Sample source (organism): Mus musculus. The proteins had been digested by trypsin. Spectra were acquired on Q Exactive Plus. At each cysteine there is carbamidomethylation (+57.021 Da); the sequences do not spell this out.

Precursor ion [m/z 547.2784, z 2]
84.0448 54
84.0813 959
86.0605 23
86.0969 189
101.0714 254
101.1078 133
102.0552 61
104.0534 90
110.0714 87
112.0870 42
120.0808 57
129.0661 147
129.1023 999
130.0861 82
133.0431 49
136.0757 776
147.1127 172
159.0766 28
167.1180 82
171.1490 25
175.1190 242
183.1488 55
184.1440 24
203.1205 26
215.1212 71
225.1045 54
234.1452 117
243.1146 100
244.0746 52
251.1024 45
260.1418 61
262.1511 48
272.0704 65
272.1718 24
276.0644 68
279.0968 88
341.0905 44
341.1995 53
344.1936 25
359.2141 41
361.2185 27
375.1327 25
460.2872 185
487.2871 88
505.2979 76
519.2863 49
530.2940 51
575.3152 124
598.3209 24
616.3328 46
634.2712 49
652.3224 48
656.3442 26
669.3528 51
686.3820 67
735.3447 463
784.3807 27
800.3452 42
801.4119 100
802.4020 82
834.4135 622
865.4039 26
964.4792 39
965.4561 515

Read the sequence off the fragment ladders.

The precursor ion at m/z 547.2784 carries charge 2+, so its neutral mass is 1092.542 Da.

y ions in order from the C-terminus, measured from water plus a proton (19.018):
y1 175.1190: +156.1012 = R
y2 262.1511: +87.0321 = S
y3 361.2185: +99.0674 = V
y4 460.2872: +99.0687 = V
y5 575.3152: +115.0280 = D
y6 735.3447: +160.0295 = C(+57.02)
y7 834.4135: +99.0688 = V
y8 965.4561: +131.0426 = M
From the final y ion to the whole peptide (MH+): 128.09 = K

With a proton (1.007) as the starting point, the b ladder from the N-terminus reads:
b2 260.1418: +259.1345 = perhaps K + M (order unknown)
b3 359.2141: +99.0723 = V
b5 634.2712: +275.0571 = perhaps C(+57.02) + D (order unknown)

Assigned peptide KMVCDVVSR, theoretical mass 1092.542 Da.

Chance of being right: 0.99
Assigned peaks:
84.0813 imm K-17
101.1078 a1
104.0534 imm M
112.0870 imm R-17
133.0431 imm C(cam)
175.1190 y1
243.1146 b2-17
260.1418 b2
262.1511 y2
341.1995 b3-18
344.1936 y3-17
359.2141 b3
361.2185 y3
375.1327 int(VCD)
460.2872 y4
575.3152 y5
634.2712 b5
735.3447 y6
834.4135 y7
965.4561 y8